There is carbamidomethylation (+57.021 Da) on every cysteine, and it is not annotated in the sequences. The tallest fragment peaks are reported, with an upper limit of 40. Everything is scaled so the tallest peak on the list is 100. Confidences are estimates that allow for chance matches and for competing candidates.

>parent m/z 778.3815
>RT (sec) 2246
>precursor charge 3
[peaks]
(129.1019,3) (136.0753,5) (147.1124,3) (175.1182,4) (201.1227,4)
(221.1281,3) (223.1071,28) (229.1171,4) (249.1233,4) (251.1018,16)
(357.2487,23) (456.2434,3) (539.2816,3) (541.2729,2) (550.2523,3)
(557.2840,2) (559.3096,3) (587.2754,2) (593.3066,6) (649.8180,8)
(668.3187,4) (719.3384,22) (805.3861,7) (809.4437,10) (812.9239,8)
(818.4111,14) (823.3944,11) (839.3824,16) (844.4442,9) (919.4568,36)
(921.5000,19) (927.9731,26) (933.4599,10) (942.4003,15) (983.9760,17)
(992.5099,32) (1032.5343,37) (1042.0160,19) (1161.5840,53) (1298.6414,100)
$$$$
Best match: SYVETELNVHELTVCSDPLK [0.99]
Modifications: only the fixed ones
Mass error: -1.3 ppm
Bond coverage: 12 of 19
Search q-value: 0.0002
Peak labels:
- y1, 147.1124
- y3, 357.2487
- y5, 559.3096
- y6, 719.3384
- y7, 818.4111
- y8, 919.4568
- y9, 1032.5343
- y10, 1161.5840
- y11, 1298.6414
- y11^2, 649.8180
- y14^2, 812.9239
- y16^2, 927.9731
- y18^2, 1042.0160
- b2, 251.1018
- y1-H2O, 129.1019
- y17-NH3^2, 983.9760
- a2, 223.1071
- TV internal, 201.1227
- VE internal, 229.1171
- ELNV internal, 456.2434
- immonium Y, 136.0753

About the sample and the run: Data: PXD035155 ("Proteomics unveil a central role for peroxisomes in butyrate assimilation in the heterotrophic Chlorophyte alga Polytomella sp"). Sample origin: Polytomella sp. SAG 198.80. Peptides were produced with trypsin as the protease. Recorded on Q Exactive HF.